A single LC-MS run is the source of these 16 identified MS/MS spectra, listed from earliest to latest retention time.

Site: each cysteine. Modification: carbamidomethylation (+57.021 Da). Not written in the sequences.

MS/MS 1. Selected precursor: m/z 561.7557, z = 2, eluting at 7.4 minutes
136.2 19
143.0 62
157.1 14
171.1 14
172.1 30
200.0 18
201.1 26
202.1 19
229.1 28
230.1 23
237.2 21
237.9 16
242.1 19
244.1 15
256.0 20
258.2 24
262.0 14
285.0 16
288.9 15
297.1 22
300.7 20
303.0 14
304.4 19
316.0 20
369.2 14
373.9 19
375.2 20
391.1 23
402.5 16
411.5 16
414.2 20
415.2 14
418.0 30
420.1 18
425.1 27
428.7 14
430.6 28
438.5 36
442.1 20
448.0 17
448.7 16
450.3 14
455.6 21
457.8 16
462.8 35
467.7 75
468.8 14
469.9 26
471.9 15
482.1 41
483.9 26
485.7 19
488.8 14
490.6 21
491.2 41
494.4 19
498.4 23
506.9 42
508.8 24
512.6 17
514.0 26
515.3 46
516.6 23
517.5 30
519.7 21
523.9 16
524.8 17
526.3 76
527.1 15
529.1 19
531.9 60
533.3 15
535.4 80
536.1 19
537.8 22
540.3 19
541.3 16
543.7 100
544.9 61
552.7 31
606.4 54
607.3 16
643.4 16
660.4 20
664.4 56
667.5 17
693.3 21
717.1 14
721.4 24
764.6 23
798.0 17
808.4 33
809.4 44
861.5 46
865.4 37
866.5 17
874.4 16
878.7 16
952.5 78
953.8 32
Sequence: GLSGSDAGSESR
P(correct): 0.99
Other contenders: none found
Modified residues: none | Observed mass: 1121.497 Da
Fragment matches:
y5	535.4
y6	606.4
y7	721.4
y8	808.4
y9	865.4
y10	952.5
b3	258.2
b10	861.5
precursor-18^2	552.7
y6 13C	607.3
y9 13C	866.5

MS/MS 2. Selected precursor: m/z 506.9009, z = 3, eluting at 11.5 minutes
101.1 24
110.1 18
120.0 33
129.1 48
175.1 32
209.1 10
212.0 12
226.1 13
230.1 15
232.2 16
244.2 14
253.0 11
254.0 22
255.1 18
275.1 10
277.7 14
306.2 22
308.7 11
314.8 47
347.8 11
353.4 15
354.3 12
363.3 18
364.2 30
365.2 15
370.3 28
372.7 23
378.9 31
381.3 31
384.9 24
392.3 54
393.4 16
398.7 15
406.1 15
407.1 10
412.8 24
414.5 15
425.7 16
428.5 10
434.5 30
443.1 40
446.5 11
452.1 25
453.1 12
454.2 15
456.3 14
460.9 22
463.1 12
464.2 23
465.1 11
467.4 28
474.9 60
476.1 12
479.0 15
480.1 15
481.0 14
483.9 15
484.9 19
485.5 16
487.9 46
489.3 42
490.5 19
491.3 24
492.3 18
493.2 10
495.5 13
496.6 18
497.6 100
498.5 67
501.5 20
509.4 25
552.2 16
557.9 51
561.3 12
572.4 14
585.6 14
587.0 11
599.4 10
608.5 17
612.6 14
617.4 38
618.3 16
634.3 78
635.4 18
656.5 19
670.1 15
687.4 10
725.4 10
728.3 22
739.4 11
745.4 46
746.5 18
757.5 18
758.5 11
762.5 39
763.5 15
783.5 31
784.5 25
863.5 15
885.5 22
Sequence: KDHQFTQQNCGR
P(correct): 0.99
Other contenders: none found
Modified residues: only the fixed ones | Observed mass: 1517.681 Da
Fragment matches:
y1	175.1
y2	232.2
y3	392.3
y5	634.3
y6	762.5
y7	863.5
b2	244.2
b3	381.3
b4	509.4
b5	656.5
b6	757.5
b7	885.5
b3-18	363.3
b4-18	491.3
a3	353.4
H immonium	110.1
F immonium	120.0
y3 13C	393.4
y5 13C	635.4
y6 13C	763.5

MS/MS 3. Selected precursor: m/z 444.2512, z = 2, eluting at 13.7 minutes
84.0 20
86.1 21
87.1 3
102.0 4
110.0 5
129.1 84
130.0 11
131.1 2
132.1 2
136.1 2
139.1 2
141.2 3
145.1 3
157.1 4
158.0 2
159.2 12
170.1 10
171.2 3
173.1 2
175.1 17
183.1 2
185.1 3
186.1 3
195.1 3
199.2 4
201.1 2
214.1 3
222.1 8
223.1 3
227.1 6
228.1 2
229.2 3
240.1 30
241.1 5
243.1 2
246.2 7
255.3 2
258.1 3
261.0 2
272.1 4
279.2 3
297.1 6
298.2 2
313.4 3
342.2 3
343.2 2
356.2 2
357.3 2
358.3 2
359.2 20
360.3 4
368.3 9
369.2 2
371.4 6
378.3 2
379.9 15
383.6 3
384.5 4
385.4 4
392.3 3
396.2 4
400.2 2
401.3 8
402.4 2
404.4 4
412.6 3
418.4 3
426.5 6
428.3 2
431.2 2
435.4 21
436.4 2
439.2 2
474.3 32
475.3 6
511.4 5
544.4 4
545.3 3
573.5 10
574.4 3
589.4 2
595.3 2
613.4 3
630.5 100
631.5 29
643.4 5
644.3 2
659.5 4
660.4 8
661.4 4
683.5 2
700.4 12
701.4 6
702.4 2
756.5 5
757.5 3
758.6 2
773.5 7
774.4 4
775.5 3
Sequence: EKGVDLAR
P(correct): 0.99
Other contenders: none found
Modified residues: none | Observed mass: 886.488 Da
Fragment matches:
y1	175.1
y2	246.2
y3	359.2
y4	474.3
y5	573.5
y6	630.5
y7^2	379.9
b2	258.1
y1-18	157.1
y3-17	342.2
y6-17	613.4
b2-18	240.1
b3-18	297.1
precursor-18^2	435.4
L/I immonium	86.1
y3 13C	360.3
y4 13C	475.3
y5 13C	574.4
y6 13C	631.5

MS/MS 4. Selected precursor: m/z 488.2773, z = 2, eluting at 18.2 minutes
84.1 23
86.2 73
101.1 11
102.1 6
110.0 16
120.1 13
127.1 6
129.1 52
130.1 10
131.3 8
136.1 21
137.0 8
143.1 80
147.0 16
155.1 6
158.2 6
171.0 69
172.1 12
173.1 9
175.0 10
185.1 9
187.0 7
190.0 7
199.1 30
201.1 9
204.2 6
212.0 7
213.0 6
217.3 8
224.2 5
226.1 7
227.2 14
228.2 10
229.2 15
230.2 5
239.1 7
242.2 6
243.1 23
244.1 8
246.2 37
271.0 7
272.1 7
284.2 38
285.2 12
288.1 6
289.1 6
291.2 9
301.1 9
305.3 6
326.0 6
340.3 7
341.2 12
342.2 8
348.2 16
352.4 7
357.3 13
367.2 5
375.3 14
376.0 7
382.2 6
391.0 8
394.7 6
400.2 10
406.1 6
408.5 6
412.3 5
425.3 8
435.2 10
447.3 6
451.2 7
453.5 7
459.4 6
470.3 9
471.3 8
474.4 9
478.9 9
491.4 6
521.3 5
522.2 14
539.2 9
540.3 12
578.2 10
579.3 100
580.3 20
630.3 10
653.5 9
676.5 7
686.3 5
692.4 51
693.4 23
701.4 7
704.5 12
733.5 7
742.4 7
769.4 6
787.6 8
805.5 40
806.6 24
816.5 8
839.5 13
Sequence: AVLLGSSGSGK
P(correct): 0.99
Other contenders: none found
Modified residues: none | Observed mass: 974.540 Da
Fragment matches:
y1	147.0
y2	204.2
y3	291.2
y4	348.2
y5	435.2
y6	522.2
y7	579.3
y8	692.4
y9	805.5
b2	171.0
b3	284.2
y1-18	129.1
y9-18	787.6
a2	143.1
L/I immonium	86.2
y7 13C	580.3
y8 13C	693.4
y9 13C	806.6

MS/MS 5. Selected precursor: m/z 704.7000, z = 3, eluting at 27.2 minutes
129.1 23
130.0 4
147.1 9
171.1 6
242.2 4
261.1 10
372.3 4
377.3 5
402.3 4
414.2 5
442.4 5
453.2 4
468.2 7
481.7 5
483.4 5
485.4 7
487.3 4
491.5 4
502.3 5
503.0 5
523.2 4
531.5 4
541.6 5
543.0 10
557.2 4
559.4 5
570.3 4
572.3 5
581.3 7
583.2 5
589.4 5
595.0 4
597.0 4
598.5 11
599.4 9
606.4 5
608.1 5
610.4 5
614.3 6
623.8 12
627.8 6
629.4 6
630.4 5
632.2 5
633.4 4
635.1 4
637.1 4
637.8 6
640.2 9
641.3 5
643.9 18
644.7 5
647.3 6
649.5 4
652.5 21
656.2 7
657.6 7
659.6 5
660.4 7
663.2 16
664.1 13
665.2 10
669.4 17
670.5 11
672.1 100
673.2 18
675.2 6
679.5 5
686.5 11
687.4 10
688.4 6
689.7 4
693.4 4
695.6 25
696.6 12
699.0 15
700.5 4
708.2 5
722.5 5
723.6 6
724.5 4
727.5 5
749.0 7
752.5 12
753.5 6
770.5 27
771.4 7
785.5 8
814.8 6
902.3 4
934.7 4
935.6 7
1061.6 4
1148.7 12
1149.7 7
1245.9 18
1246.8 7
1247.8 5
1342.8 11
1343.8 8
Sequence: KVADALATPPSGEEVKEENK
P(correct): 0.99
Other contenders: none found
Modified residues: none | Observed mass: 2111.078 Da
Fragment matches:
y1	147.1
y2	261.1
y5	647.3
y9	1061.6
y10	1148.7
y11	1245.9
y11^2	623.8
y12	1342.8
y12^2	672.1
y13^2	722.5
b4	414.2
b5	485.4
b6	598.5
b7	669.4
b8	770.5
y1-18	129.1
y3-18	372.3
y12-18^2	663.2
b7-17	652.5
b8-18	752.5
precursor-18^3	699.0
b8 13C	771.4
y10 13C	1149.7
y11 13C	1246.8
y12 13C	1343.8

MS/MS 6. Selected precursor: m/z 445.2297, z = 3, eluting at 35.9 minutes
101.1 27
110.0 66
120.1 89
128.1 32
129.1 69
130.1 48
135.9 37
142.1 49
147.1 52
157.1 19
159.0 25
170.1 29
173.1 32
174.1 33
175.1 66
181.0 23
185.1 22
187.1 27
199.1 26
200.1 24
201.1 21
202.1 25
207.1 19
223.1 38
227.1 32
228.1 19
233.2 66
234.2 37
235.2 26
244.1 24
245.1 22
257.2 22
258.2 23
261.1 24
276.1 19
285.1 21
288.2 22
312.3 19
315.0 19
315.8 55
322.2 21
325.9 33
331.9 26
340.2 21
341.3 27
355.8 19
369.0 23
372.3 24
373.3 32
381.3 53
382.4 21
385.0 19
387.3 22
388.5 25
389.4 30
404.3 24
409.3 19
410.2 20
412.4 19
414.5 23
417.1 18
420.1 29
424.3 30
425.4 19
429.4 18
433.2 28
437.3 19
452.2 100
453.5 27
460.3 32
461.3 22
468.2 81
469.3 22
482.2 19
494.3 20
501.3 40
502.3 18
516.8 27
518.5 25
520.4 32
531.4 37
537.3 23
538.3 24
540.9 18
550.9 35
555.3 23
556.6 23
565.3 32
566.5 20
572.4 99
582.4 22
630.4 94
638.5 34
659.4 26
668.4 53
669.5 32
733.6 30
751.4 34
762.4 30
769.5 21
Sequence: AHDGAITSISFSK
P(correct): 0.98
Other contenders: none found
Modified residues: none | Observed mass: 1332.667 Da
Fragment matches:
y1	147.1
y2	234.2
y3	381.3
y4	468.2
y6	668.4
y7	769.5
b5	452.2
b6	565.3
b11^2	550.9
y1-18	129.1
H immonium	110.0
F immonium	120.1
y4 13C	469.3

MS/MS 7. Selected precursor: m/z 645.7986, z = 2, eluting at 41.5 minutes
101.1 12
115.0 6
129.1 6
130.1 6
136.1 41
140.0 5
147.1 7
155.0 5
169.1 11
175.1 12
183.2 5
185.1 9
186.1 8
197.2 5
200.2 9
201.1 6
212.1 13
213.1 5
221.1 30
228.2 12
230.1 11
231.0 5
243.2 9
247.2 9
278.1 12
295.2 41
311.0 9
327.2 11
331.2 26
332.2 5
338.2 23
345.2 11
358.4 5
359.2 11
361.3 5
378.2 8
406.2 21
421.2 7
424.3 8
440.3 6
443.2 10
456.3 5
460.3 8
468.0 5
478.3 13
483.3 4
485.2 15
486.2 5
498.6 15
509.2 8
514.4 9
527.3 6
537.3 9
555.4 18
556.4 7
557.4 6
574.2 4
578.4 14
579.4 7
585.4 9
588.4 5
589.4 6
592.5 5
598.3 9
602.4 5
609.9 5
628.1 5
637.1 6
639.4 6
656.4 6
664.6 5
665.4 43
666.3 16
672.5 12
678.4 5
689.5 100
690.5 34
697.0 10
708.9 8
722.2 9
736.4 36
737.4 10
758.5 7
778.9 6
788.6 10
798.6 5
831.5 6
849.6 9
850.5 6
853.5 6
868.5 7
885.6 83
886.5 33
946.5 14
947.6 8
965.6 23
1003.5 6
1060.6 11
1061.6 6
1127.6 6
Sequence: ETGGPLASGCWR
P(correct): 0.90
Other contenders: none found
Modified residues: only the fixed ones | Observed mass: 1289.583 Da
Fragment matches:
y1	175.1
y2	361.3
y4	578.4
y5	665.4
y6	736.4
y7	849.6
y8	946.5
y9	1003.5
y10	1060.6
b4	345.2
b6	555.4
y7-18	831.5
b4-18	327.2
b5-18	424.3
b6-18	537.3
b6 13C	556.4
y5 13C	666.3
y6 13C	737.4
y7 13C	850.5
y8 13C	947.6
y10 13C	1061.6

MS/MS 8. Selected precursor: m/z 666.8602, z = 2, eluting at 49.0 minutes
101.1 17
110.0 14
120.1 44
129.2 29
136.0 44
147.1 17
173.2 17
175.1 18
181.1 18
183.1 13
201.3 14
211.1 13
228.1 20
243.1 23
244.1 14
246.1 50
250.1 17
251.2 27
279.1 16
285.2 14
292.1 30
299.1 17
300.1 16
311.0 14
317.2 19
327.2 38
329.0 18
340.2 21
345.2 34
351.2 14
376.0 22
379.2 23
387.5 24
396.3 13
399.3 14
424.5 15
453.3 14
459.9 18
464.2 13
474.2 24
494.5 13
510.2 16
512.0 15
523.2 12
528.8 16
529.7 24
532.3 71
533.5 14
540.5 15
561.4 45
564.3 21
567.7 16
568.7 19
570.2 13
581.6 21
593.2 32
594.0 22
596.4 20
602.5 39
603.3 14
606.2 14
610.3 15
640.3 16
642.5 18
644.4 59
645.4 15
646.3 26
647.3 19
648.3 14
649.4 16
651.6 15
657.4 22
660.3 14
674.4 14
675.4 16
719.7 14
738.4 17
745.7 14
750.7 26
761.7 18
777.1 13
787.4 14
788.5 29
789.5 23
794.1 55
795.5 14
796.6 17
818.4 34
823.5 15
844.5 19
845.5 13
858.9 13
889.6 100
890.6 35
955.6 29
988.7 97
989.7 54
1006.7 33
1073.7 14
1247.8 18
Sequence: SGTVVTNLSEAVR
P(correct): 0.99
Other contenders: none found
Modified residues: none | Observed mass: 1331.706 Da
Fragment matches:
y1	175.1
y4	474.2
y5	561.4
y6	674.4
y7	788.5
y8	889.6
y9	988.7
b3	246.1
b3-18	228.1
b7-17	642.5
a4	317.2
b4-18 or y3-18	327.2
b4 or y3	345.2
y8 13C	890.6
y9 13C	989.7

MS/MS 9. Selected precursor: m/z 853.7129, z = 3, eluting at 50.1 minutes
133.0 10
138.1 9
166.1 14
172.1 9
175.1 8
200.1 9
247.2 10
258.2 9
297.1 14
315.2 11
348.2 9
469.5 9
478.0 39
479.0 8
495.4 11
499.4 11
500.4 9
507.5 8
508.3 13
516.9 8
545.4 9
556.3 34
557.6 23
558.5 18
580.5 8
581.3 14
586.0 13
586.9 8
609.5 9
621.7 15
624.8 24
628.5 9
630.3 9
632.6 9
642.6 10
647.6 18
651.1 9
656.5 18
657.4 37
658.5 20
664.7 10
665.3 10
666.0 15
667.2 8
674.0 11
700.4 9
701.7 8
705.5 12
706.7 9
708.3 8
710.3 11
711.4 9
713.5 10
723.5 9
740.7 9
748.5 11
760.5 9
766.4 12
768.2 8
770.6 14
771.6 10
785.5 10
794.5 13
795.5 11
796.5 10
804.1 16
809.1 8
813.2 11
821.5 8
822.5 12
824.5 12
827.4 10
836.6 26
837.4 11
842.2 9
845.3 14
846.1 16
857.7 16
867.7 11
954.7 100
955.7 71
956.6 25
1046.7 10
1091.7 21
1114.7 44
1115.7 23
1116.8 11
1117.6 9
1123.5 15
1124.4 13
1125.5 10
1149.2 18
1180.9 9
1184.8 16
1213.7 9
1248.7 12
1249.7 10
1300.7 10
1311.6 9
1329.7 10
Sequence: QADPM[Oxidation]M[Oxidation]TEHDASVCPSLTGPLNR
P(correct): 0.99
Other contenders: none found
Modified residues: oxidation on M5 and oxidation on M6 | Observed mass: 2558.117 Da
Fragment matches:
y1	175.1
y4	499.4
y5	556.3
y6	657.4
y7	770.6
y8	857.7
y9	954.7
y9^2	478.0
y10	1114.7
y11	1213.7
y12	1300.7
y12^2	651.1
y21^2	1180.9
b2	200.1
b3	315.2
b11^2	630.3
b12^2	674.0
b13^2	723.5
y6 13C	658.5
y9 13C	955.7
y10 13C	1115.7

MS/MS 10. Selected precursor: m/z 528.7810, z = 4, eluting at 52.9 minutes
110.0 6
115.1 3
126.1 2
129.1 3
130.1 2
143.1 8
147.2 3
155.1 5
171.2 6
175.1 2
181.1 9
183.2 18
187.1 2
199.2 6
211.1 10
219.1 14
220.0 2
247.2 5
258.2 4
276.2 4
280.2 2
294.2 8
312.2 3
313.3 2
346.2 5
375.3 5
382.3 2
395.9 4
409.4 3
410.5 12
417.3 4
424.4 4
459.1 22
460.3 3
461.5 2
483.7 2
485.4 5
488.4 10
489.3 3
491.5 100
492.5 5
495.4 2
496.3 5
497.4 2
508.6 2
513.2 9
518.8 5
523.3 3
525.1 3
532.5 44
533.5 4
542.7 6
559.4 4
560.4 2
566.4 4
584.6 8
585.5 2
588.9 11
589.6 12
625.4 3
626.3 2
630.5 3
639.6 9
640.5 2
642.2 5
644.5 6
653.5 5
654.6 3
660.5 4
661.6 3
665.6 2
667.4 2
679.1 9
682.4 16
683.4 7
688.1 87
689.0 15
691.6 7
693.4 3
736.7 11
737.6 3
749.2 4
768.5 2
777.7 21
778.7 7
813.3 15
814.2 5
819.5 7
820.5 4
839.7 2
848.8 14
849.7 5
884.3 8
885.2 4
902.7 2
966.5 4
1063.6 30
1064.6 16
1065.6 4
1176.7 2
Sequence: M[Oxidation]VVAAAGDVDHKELTALVEK
P(correct): 0.99
Other contenders: none found
Modified residues: oxidation on M1 | Observed mass: 2111.095 Da
Fragment matches:
y1	147.2
y2	276.2
y3	375.3
y6	660.5
y10^2	584.6
y12^2	691.6
y16^2	848.8
y17^2	884.3
y17^3	589.6
b2	247.2
b3	346.2
b4	417.3
y2-18	258.2
y12-18^2	682.4
a2	219.1
y4 or b5	488.4
y14^2 or b15^2	777.7
y15^2 or b16^2	813.3
H immonium	110.0

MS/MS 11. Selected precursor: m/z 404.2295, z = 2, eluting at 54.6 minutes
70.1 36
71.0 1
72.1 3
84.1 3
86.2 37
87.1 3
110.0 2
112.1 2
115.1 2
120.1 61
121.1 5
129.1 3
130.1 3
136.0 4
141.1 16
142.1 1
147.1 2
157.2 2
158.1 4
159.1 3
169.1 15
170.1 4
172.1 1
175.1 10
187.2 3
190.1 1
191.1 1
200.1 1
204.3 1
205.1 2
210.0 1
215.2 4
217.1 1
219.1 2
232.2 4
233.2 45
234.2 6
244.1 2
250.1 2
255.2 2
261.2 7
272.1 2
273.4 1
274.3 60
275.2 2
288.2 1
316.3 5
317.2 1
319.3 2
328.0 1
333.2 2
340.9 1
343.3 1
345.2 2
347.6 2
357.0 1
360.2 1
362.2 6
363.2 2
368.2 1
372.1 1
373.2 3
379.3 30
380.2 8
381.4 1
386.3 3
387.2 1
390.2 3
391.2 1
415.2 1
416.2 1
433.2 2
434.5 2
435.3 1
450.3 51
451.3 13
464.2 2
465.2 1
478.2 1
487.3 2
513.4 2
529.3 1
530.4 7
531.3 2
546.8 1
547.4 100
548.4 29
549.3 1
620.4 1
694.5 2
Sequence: LFPAFGR
P(correct): 0.99
Other contenders: none found
Modified residues: none | Observed mass: 806.444 Da
Fragment matches:
y1	175.1
y2	232.2
y3	379.3
y4	450.3
y5	547.4
y5^2	274.3
y6	694.5
b2	261.2
y1-17	158.1
y2-17	215.2
y3-17	362.2
y5-17	530.4
a2	233.2
P immonium	70.1
F immonium	120.1
y3-17 13C	363.2
y3 13C	380.2
y4 13C	451.3
y5-17 13C	531.3
y5 13C	548.4

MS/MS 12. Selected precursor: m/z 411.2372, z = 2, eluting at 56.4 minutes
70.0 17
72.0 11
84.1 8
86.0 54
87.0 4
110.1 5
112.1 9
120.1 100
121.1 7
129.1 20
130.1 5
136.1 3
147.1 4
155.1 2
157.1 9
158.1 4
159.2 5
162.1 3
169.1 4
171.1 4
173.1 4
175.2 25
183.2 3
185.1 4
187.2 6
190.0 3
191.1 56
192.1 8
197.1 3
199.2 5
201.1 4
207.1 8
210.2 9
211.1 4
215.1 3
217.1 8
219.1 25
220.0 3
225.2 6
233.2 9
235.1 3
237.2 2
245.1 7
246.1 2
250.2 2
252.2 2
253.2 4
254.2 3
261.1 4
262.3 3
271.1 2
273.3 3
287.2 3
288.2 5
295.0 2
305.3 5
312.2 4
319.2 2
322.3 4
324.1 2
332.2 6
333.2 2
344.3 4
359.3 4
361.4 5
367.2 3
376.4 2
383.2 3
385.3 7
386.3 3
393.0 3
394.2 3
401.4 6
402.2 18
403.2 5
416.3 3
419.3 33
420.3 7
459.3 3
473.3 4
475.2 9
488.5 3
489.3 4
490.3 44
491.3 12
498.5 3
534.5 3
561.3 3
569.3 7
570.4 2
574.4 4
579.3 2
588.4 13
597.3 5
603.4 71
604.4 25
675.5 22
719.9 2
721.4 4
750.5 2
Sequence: AFLAPFR
P(correct): 0.99
Other contenders: none found
Modified residues: none | Observed mass: 820.460 Da
Fragment matches:
y1	175.2
y2	322.3
y3	419.3
y4	490.3
y5	603.4
y6	750.5
b2	219.1
b3	332.2
y1-18	157.1
y4-17	473.3
b2-18	201.1
a2	191.1
P immonium	70.0
L/I immonium	86.0
F immonium	120.1
y3 13C	420.3
y4 13C	491.3
y5 13C	604.4

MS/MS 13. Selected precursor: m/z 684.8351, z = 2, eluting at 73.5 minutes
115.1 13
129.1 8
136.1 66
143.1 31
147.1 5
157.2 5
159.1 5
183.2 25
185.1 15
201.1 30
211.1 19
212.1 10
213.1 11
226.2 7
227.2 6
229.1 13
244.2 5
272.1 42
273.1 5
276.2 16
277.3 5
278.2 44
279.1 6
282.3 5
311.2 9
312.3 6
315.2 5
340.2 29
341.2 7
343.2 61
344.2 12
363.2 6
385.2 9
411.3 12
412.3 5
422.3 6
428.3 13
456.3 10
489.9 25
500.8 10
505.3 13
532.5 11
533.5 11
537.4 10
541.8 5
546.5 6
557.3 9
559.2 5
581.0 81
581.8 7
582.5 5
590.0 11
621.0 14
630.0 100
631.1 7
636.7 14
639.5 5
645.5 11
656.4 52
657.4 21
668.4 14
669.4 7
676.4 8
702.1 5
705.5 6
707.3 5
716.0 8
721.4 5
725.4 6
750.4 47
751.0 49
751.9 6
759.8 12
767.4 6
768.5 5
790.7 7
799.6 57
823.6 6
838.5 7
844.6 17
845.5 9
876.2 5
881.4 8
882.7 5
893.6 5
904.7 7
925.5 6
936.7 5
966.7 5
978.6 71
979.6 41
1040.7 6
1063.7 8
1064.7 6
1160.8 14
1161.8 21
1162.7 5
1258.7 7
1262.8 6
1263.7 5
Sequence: GGYLPNVMDFQK
P(correct): 0.98
Other contenders: none found
Modified residues: none | Observed mass: 1367.656 Da
Fragment matches:
y1	147.1
y3	422.3
y4	537.4
y5	668.4
y6	767.4
y7	881.4
y8	978.6
y8^2	489.9
y9^2	546.5
y11^2	656.4
b2	115.1
b3	278.2
y1-18	129.1
a4	363.2
Y immonium	136.1
y5 13C	669.4
y8 13C	979.6

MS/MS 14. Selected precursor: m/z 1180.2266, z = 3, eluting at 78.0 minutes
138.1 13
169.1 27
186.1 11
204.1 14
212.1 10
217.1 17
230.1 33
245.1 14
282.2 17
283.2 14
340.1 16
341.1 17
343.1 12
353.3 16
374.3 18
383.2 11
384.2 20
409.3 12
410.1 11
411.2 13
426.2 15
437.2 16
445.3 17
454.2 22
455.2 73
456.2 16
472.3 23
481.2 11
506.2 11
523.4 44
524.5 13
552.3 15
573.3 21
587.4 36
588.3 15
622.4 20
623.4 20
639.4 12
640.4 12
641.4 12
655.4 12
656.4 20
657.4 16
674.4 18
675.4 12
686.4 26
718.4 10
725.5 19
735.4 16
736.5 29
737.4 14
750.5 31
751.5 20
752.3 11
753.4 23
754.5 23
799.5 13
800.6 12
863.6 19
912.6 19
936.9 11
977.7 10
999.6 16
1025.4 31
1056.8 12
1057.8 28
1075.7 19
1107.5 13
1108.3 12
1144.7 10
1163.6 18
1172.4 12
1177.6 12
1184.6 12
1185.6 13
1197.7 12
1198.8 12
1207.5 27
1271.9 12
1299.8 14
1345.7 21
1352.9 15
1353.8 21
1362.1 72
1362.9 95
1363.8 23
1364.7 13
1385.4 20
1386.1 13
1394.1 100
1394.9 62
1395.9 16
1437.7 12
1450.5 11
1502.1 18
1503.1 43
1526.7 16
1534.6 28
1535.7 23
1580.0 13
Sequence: TGAAGNPALPFEAQTPEEDAAHDNASILYPM[Oxidation]PAR
P(correct): 0.90
Other contenders: none found
Modified residues: oxidation on M31 | Observed mass: 3537.658 Da
Fragment matches:
y3	343.1
y5	587.4
y6	750.5
y7	863.6
y20^2	1107.5
y23^2	1271.9
y25^2	1394.1
y26^2	1450.5
y28^2	1534.6
b3	230.1
b6	472.3
b8	640.4
b9	753.4
b13	1197.7
b3-18	212.1
b6-18	454.2
b6-17	455.2
b7-17	552.3
b8-18	622.4
b8-17	623.4
b9-18	735.4
b9-17	736.5
b6-17 13C	456.2
y5 13C	588.3
b9-17 13C	737.4

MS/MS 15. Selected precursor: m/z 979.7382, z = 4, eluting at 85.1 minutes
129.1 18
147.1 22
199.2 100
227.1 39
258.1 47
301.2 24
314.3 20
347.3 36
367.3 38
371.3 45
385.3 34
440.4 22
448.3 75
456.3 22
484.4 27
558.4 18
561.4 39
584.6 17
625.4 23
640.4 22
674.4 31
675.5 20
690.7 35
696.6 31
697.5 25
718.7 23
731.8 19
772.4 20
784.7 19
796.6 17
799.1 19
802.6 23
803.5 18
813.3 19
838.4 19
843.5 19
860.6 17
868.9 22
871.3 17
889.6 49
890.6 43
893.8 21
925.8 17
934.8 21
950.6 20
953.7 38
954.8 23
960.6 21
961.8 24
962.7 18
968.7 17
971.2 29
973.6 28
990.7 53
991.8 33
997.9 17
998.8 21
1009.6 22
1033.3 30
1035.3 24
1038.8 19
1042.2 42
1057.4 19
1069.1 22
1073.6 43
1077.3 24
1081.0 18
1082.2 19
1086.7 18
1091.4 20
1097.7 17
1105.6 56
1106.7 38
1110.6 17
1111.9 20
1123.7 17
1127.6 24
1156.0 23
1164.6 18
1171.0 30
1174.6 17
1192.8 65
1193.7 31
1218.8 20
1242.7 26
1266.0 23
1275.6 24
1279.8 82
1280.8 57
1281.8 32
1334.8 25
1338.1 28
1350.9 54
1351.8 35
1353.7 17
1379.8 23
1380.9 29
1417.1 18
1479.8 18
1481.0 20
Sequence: LISAVSSGLQETSPETHQDSLQQEASSDTSQLLTSLK
P(correct): 0.99
Other contenders: none found
Modified residues: none | Observed mass: 3914.924 Da
Fragment matches:
y1	147.1
y3	347.3
y4	448.3
y5	561.4
y6	674.4
y7	802.6
y8	889.6
y9	990.7
y10	1105.6
y11	1192.8
y12	1279.8
y13	1350.9
y14	1479.8
y18^2	968.7
y27^2	1481.0
b2	227.1
b3	314.3
b4	385.3
b5	484.4
b21^2	1091.4
y9-17	973.6
y11-18	1174.6
b4-18	367.3
a2	199.2
b7-18 or y12^2	640.4
b14-17 or b26-18^2	1353.7
y9 13C	991.8
y10 13C	1106.7
y11 13C	1193.7
y12 13C	1280.8
y13 13C	1351.8

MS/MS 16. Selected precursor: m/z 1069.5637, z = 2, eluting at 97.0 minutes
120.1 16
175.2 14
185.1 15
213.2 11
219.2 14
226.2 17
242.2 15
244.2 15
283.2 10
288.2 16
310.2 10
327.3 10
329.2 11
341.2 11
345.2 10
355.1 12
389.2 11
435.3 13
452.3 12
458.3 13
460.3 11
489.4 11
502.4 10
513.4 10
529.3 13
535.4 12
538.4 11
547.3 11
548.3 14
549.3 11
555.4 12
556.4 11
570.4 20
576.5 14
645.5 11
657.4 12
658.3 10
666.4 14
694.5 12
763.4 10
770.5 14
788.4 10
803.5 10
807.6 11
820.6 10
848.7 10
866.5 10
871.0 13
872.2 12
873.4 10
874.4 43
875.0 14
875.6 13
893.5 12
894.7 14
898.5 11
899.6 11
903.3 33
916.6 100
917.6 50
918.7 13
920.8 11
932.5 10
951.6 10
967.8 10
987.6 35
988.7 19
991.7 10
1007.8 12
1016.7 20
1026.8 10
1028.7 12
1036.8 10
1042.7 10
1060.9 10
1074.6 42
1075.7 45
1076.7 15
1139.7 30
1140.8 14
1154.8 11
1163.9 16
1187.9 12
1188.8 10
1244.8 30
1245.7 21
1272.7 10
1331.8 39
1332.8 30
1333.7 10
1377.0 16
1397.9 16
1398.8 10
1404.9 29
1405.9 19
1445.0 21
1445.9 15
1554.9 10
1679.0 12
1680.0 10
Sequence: FAIQSFLSGLSAPGGESTGAIK
P(correct): 0.99
Other contenders: none found
Modified residues: none | Observed mass: 2137.113 Da
Fragment matches:
y5	489.4
y6	576.5
y10	916.6
y11	987.6
y12	1074.6
y13	1187.9
y14	1244.8
y15	1331.8
y16	1445.0
y18	1679.0
b2	219.2
b4	460.3
b5	547.3
b6	694.5
b7	807.6
b8	894.7
b9	951.6
b14	1377.0
b5-18	529.3
a10	1036.8
precursor-18^2	1060.9
y10 13C	917.6
y11 13C	988.7
y13 13C	1188.8
y14 13C	1245.7
y15 13C	1332.8
y16 13C	1445.9
y18 13C	1680.0

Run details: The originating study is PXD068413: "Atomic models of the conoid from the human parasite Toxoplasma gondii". This one is from Toxoplasma gondii. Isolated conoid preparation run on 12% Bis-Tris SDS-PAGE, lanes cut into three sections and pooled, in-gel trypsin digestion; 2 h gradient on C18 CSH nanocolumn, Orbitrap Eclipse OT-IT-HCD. Digestion protease: trypsin. Acquisition was done on Orbitrap Eclipse. Fragment m/z values are accurate only to about 0.5.